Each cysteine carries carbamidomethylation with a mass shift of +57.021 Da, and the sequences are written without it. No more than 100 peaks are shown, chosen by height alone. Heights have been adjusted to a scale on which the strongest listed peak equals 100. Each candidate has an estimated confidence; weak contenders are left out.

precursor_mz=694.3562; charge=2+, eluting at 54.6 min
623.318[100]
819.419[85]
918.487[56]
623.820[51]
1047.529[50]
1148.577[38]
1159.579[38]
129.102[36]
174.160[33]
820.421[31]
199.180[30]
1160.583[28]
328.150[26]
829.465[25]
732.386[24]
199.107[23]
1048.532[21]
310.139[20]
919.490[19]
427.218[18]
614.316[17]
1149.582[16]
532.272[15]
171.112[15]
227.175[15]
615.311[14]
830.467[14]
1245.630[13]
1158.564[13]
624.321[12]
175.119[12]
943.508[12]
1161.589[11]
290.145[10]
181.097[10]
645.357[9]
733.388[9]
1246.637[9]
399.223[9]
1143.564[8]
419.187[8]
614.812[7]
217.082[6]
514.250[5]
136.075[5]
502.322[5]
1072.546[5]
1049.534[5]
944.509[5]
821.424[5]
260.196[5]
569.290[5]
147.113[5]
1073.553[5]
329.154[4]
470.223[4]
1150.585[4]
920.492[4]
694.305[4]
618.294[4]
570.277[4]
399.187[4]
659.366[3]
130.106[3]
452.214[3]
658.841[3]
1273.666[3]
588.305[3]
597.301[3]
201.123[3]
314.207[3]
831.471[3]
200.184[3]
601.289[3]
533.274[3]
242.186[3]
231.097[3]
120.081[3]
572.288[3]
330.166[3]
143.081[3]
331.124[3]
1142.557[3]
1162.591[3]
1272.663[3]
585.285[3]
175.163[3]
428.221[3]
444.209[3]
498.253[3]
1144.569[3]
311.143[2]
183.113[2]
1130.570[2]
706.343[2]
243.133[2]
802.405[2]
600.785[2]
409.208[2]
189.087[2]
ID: AAPTEVSSILEDR - high
Mods: none; Intensity explained: 66%; Bonds covered: 12 of 12; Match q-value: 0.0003; Protein: ATP synthase subunit alpha (ATP1, A0A1D8PDC4); Protein positions: 41-53; Order not fixed by the main ion series: none
Identified fragments: 623.318 y_11²⁺; 819.419 y_7; 918.487 y_8; 623.820 y_11²⁺ isotope; 1047.529 y_9; 1148.577 y_10; 820.421 y_7 isotope; 328.150 internal-PTE; 732.386 y_6; 199.107 internal-PT; 1048.532 y_9 isotope; 310.139 internal-PTE-H2O; 919.490 y_8 isotope; 427.218 internal-PTEV; 614.316 y_11-H2O²⁺; 1149.582 y_10 isotope; 532.272 y_4; 171.112 internal-PT-CO; 1245.630 y_11; 624.321 y_11²⁺ 2nd isotope; 175.119 y_1; 290.145 y_2; 181.097 internal-PT-H2O; 645.357 y_5; 733.388 y_6 isotope; 1246.637 y_11 isotope; 419.187 y_3; 614.812 y_11-H2O²⁺ isotope; 514.250 internal-PTEVS; 1049.534 y_9 2nd isotope; 821.424 y_7 2nd isotope; 569.290 b_6; 329.154 internal-PTE isotope; 470.223 b_5; 1150.585 y_10 2nd isotope; 920.492 y_8 2nd isotope; 399.187 internal-APTE; 452.214 b_5-H2O; 658.841 y_12²⁺; 201.123 internal-SI; 533.274 y_4 isotope; 231.097 internal-TE; 330.166 internal-TEV; 143.081 b_2; 428.221 internal-PTEV isotope; 311.143 internal-PTE-H2O isotope; 183.113 internal-SI-H2O; 1130.570 y_10-H2O; 243.133 internal-LE
Likely also present: ILSENPTELELK, 2+, precursor 693.38. Ions: 147.113 y_1; 227.175 b_2; 260.196 y_2; 314.207 b_3; 502.322 y_4; 829.465 y_7; 943.508 y_8; 1072.546 y_9; 1159.579 y_10; 1272.663 y_11

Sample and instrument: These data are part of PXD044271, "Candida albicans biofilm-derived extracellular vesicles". The sample analysed here came from Candida albicans. Protein digestion was performed with trypsin. The instrument was Q Exactive HF.